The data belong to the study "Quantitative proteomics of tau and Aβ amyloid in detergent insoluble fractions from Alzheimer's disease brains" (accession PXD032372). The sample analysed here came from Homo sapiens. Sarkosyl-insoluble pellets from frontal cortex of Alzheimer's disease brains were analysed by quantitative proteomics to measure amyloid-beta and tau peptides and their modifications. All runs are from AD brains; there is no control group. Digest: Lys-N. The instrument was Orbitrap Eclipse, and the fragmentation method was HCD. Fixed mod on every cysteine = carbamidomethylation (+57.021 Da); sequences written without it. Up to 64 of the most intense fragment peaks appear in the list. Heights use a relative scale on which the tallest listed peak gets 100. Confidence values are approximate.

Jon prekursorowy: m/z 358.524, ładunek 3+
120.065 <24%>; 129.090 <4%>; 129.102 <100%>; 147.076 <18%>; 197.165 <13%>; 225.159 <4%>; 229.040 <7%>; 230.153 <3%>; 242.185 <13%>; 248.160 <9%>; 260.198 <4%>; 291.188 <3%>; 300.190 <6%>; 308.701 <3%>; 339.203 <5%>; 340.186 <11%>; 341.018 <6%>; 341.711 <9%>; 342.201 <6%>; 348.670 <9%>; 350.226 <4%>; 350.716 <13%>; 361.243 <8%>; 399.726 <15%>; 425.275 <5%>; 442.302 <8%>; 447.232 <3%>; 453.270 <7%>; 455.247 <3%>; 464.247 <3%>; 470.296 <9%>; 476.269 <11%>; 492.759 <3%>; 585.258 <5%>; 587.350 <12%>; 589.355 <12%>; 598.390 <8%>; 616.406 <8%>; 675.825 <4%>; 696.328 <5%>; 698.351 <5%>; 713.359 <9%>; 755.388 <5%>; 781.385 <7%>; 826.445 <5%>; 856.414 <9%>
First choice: KSDRPELTGA, probability 90%
Mods: none | Elemental formula: C44H76N14O17 | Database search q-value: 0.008 | Protein match: Electron transfer flavoprotein subunit alpha, mitochondrial (ETFA, P13804) | Organism: Homo sapiens | Order not fixed by the main ion series: K1-E6
Labelled peaks: y2 at 147.076, b6-17^2+ at 348.670, b8-18^2+ at 455.247, b8^2+ at 464.247, b9^2+ at 492.759, b6-17 at 696.328, b6 at 713.359, b7 at 826.445